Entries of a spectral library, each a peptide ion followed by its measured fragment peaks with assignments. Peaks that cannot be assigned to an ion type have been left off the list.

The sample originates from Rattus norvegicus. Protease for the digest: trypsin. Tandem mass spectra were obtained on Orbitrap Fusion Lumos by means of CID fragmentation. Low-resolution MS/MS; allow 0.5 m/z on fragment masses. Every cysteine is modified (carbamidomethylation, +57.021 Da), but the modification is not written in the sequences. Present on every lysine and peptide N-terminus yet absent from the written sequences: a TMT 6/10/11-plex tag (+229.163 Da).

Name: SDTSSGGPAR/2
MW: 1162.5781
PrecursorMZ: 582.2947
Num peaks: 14
317.15 65 b1
326.17 72 y3-NH3
432.21 675 b2
516.31 67 b3-NH3
533.19 86 b3
573.35 999 parent-H2O²⁺
631.27 90 y7
707.32 114 b5
732.33 771 y8
764.32 161 b6
821.36 340 b7
847.35 125 y9
961.45 67 a9
989.42 247 b9
Confidence: 0.99

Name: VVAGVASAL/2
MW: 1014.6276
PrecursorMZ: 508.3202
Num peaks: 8
203.14 345 y2
290.13 311 y3
361.19 606 y4
655.39 930 b5
726.45 848 b6
795.44 343 b7-H2O
813.51 999 b7
884.52 291 b8
Confidence: 0.99

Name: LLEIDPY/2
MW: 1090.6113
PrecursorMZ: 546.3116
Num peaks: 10
279.13 578 y2
394.15 134 y3
537.38 80 parent-H2O²⁺
585.34 32 b3
698.44 198 b4
699.35 12 b4 13C
795.47 21 b5-H2O
796.44 37 b5-NH3
813.50 999 b5
814.49 38 b5 13C
Confidence: 0.95

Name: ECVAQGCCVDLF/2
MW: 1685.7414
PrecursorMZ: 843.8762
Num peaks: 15
394.23 129 y3
618.35 432 b3
653.33 162 y5
689.36 796 b4
817.43 999 b5
834.95 232 parent-H2O²⁺
870.32 329 y7
874.52 217 b6
998.43 384 y8
999.47 114 y8 13C
1034.51 640 b7
1069.46 313 y9
1194.53 175 b8
1293.61 513 b9
1408.62 319 b10
Confidence: 0.99

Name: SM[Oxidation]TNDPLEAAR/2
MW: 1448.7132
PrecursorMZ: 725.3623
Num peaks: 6
443.26 155 y8²⁺
559.26 57 y5
656.37 999 y6
657.40 64 y6 13C
716.39 264 parent-H2O²⁺
794.39 677 b5
Confidence: 0.98